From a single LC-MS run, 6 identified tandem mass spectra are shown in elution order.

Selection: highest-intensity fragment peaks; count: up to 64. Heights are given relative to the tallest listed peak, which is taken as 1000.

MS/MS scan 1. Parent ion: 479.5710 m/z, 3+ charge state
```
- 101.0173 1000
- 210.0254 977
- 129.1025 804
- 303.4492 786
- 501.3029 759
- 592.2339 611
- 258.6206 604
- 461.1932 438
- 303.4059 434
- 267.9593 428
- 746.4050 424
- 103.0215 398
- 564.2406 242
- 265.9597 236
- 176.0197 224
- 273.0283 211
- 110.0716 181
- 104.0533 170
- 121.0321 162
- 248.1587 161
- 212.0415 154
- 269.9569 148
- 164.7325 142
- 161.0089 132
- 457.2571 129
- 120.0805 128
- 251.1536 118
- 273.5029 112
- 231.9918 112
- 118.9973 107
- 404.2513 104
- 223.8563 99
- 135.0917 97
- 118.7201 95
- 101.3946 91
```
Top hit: GRSC[Carbamidomethyl]MVGSTPGVTK, highly likely
Peak identities:
- y2 +TK, 248.1587
- y4 +GV, 404.2513
- y5 +P, 501.3029
- y5^2, 251.1536
- y8 +GST, 746.4050
- b4, 461.1932
- b5 +M, 592.2339
- y1-H2O, 129.1025
- a5, 564.2406
- M immonium, 104.0533

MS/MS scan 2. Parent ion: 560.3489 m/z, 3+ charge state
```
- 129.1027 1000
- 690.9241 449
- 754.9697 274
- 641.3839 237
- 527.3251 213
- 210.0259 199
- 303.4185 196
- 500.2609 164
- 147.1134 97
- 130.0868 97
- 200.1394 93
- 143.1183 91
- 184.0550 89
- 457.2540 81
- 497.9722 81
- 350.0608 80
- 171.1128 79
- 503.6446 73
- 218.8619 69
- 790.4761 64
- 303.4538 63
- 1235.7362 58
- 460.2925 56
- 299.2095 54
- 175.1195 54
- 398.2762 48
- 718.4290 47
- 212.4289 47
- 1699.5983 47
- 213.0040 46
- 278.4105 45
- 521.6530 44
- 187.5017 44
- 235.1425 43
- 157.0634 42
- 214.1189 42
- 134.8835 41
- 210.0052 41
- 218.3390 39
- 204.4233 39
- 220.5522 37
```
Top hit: VAKVNILIRPDGQKK, highly likely
Peak identities:
- y1 +K, 147.1134
- y4 +GQK, 460.2925
- y11^2, 641.3839
- y12^2 +V, 690.9241
- y13^2 +K, 754.9697
- y14^2 +A, 790.4761
- y14^3, 527.3251
- b2 +VA, 171.1128
- b3 +K, 299.2095
- b4 +V, 398.2762
- y1-H2O, 129.1027
- y1-NH3, 130.0868
- a2, 143.1183

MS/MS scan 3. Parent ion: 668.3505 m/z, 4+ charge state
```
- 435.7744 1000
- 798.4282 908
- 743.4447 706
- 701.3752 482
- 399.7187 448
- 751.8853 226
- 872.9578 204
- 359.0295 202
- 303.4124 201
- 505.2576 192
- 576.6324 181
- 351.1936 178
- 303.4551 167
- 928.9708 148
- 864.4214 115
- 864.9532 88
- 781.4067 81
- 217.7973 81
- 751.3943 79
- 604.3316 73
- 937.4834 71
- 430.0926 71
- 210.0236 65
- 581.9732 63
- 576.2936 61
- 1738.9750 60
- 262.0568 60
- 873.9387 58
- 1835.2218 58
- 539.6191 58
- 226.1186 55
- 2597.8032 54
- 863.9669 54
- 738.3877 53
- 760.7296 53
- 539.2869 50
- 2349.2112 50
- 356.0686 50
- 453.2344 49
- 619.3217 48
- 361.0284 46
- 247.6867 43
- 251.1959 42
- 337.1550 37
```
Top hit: QLVEAIDKHRAEEPQQPPVAMQR, highly likely
Peak identities:
- y4, 505.2576
- y5 +V, 604.3316
- y6 +P, 701.3752
- y6^2, 351.1936
- y7 +P, 798.4282
- y7^2, 399.7187
- y10^2 +PQQ, 576.2936
- b14^3, 539.6191
- b15^2 +Q, 872.9578
- y7-NH3, 781.4067
- b4-NH3, 453.2344
- b7-H2O, 751.3943
- b13-NH3^2, 751.8853
- internal-PQ, 226.1186

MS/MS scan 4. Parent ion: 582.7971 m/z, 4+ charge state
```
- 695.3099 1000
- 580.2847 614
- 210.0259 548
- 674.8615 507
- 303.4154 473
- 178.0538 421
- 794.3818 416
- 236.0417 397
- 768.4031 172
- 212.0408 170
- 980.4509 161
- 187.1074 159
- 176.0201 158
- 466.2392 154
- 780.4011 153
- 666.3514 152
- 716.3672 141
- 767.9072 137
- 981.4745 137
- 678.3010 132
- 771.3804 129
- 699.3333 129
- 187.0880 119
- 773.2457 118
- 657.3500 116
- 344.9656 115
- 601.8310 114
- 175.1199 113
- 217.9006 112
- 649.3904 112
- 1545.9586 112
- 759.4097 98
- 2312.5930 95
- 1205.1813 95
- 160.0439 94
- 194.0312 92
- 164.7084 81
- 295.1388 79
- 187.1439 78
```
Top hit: AGPLRHKEPNTFWVDNYQR, highly likely
Peak identities:
- y1 +R, 175.1199
- y3 +YQ, 466.2392
- y4 +N, 580.2847
- y5 +D, 695.3099
- y6 +V, 794.3818
- y7 +W, 980.4509
- b12^2, 674.8615
- b13^2 +W, 767.9072
- b12-NH3^2, 666.3514
- b13^2 iso1, 768.4031

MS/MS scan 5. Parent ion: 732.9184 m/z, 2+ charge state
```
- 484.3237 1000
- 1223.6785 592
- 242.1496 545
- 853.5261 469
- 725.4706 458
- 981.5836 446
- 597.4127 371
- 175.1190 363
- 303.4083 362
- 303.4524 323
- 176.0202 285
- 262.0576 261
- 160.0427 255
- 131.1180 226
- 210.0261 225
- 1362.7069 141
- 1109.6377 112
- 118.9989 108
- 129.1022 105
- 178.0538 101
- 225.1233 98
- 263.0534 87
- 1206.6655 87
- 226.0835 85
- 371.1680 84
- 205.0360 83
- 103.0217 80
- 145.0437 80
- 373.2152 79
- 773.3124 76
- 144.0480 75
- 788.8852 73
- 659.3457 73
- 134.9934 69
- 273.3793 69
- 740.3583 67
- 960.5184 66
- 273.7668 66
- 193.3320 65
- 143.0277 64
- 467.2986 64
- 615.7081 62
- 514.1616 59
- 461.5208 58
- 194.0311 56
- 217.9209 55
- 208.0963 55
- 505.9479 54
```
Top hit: LQNQQQQLPLVR, almost certain
Peak identities:
- y1 +R, 175.1190
- y4 +PLV, 484.3237
- y5 +L, 597.4127
- y6 +Q, 725.4706
- y7 +Q, 853.5261
- y8 +Q, 981.5836
- y9 +Q, 1109.6377
- y10 +N, 1223.6785
- b2 +LQ, 242.1496
- b6, 740.3583
- y4-NH3, 467.2986
- y10-NH3, 1206.6655
- b2-NH3, 225.1233
- internal-QNQ, 371.1680

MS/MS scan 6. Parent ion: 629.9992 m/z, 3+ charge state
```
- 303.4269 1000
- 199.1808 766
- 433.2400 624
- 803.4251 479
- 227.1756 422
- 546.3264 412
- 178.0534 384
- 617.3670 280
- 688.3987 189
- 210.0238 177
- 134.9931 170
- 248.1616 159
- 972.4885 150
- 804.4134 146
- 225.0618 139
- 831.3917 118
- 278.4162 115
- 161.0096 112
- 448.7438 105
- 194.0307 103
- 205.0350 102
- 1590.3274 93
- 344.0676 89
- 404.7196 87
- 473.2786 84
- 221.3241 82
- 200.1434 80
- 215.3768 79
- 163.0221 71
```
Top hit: LLENGAKDMIDAAIGQTK, highly likely
Peak identities:
- y2 +TK, 248.1616
- y4 +GQ, 433.2400
- y5 +I, 546.3264
- y6 +A, 617.3670
- y7 +A, 688.3987
- y8 +D, 803.4251
- b2 +LL, 227.1756
- b9, 972.4885
- a2, 199.1808

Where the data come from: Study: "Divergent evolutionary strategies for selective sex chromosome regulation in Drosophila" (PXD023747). Material from Drosophila virilis was analysed. Recorded for this sample: treatment: FLAG pull-down of MSL2vir-FLAG; extract: anti-FLAG affinity purification, on-bead tryptic digest. Digestion of the proteins employed trypsin. Instrument = Q Exactive HF; fragmentation = HCD.